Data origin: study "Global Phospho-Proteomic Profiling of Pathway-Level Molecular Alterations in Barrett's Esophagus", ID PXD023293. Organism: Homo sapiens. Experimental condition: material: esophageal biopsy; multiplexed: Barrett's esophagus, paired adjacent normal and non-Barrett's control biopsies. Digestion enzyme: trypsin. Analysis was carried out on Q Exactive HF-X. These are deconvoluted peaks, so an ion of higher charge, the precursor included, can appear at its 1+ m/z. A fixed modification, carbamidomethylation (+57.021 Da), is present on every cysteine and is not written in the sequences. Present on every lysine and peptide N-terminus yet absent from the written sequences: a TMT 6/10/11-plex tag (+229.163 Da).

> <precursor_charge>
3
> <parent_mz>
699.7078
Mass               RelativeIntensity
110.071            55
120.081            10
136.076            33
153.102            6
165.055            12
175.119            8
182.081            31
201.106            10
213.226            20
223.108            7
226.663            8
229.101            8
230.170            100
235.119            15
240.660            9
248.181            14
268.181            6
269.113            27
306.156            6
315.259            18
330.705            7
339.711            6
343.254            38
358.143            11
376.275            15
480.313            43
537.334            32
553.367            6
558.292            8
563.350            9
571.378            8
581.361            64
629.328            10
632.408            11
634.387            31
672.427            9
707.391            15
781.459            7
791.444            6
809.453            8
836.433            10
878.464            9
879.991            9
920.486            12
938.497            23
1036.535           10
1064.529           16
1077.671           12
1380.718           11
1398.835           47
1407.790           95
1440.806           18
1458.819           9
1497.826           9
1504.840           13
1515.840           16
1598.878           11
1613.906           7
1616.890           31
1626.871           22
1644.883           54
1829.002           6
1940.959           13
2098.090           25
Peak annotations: 182.081 y1, 269.113 y2, 343.254 b1, 480.313 b2, 240.660 b2^2, 581.361 b3, 339.711 b4^2, 809.453 b5, 938.497 b6, 1458.819 b8, 1515.840 b9, 1644.883 b10, 1829.002 b12, 563.350 b3-18, 330.705 b4-18^2, 791.444 b5-18, 920.486 b6-18, 1440.806 b8-18, 1497.826 b9-18, 1626.871 b10-18, 315.259 a1, 553.367 a3, 781.459 a5, 1616.890 a10, 201.106 internal PM-28, 229.101 internal PM, 358.143 internal PME, 707.391 internal EYKG, 878.464 internal PMEYK, 110.071 immonium H, 136.076 immonium Y, 230.170 tag ion
Possible sequences:
- IHTPMEYKGELASY	confident, 99%
Intensity explained: 58%; From protein: Isocitrate dehydrogenase [NAD] subunit beta, mitochondrial (IDH3B, O43837); Residues: 115-128